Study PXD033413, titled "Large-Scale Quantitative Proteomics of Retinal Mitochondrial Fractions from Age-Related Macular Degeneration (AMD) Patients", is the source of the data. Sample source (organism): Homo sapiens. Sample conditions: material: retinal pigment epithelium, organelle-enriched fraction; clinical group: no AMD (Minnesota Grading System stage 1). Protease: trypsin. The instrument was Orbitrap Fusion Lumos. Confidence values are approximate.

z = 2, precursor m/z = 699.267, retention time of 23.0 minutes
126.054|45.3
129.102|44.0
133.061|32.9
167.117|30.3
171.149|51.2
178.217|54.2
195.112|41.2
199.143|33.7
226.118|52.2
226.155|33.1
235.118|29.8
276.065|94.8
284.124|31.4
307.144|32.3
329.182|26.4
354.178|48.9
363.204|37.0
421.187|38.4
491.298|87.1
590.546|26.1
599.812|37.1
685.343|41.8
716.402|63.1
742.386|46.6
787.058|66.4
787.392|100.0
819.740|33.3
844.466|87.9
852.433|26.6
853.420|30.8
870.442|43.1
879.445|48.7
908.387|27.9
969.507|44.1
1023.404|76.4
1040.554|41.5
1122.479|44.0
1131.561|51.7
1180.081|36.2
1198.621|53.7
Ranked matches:
1) DC[Carbamidomethyl]VDGSDEVNC[Carbamidomethyl]K (90%)
PTMs: carbamidomethylation on C2 and carbamidomethylation on C11; Monoisotopic mass: 1396.5235 Da; Cleavages seen: 5 of 11; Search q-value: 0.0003; Source protein: Very low-density lipoprotein receptor (VLDLR, P98155); Protein positions: 302-313; Measured neutral mass: 1396.519 Da; Stretches of unproven order: D1-C2, G5-V9, C11-K12
Ions assigned:
126.054|45.3 (n/a)
129.102|44.0 (y1-H2O)
133.061|32.9 (n/a)
167.117|30.3 (n/a)
171.149|51.2 (n/a)
178.217|54.2 (n/a)
195.112|41.2 (n/a)
199.143|33.7 (n/a)
226.118|52.2 (n/a)
226.155|33.1 (n/a)
235.118|29.8 (n/a)
276.065|94.8 (b2)
284.124|31.4 (n/a)
307.144|32.3 (y2)
329.182|26.4 (n/a)
354.178|48.9 (n/a)
363.204|37.0 (n/a)
421.187|38.4 (y3)
491.298|87.1 (n/a)
590.546|26.1 (n/a)
599.812|37.1 (n/a)
685.343|41.8 (n/a)
716.402|63.1 (n/a)
742.386|46.6 (n/a)
787.058|66.4 (n/a)
787.392|100.0 (n/a)
819.740|33.3 (n/a)
844.466|87.9 (n/a)
852.433|26.6 (n/a)
853.420|30.8 (n/a)
870.442|43.1 (n/a)
879.445|48.7 (n/a)
908.387|27.9 (y8)
969.507|44.1 (n/a)
1023.404|76.4 (y9)
1040.554|41.5 (n/a)
1122.479|44.0 (y10)
1131.561|51.7 (n/a)
1180.081|36.2 (n/a)
1198.621|53.7 (n/a)